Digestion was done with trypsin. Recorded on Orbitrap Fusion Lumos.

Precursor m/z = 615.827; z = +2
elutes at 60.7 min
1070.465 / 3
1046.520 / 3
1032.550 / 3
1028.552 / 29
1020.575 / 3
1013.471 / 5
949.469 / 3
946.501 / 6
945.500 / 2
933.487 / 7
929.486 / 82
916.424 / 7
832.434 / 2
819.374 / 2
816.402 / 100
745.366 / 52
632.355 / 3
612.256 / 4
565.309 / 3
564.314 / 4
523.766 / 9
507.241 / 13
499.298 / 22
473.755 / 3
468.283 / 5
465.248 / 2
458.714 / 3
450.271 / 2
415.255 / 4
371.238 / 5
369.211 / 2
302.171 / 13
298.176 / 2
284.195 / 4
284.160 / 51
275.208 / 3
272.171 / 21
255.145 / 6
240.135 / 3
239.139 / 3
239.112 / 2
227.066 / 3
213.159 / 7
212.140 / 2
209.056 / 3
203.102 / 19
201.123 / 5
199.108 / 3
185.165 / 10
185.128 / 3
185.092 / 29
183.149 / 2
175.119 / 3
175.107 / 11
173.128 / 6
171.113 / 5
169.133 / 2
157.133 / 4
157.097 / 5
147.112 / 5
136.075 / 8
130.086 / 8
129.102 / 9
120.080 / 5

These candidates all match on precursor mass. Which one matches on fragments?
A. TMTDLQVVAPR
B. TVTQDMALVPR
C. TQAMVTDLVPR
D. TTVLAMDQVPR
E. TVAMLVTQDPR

TTVLAMDQVPR, option D.

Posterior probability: 99%
Ion assignments: LA-28 internal 157.133 | TV-28 internal 173.128 | a_2 175.107 | y_1 175.119 | b_2-18 185.092 | LA internal 185.128 | VL-28 internal 185.165 | TV internal 201.123 | b_2 203.102 | VL internal 213.159 | y_2-17 255.145 | y_2 272.171 | b_3-18 284.160 | VLA internal 284.195 | b_3 302.171 | y_3 371.238 | b_4 415.255 | y_8^2 465.248 | b_5-18 468.283 | y_4 499.298 | y_10^2 565.309 | y_6 745.366 | y_7 816.402 | y_8 929.486 | y_9 1028.552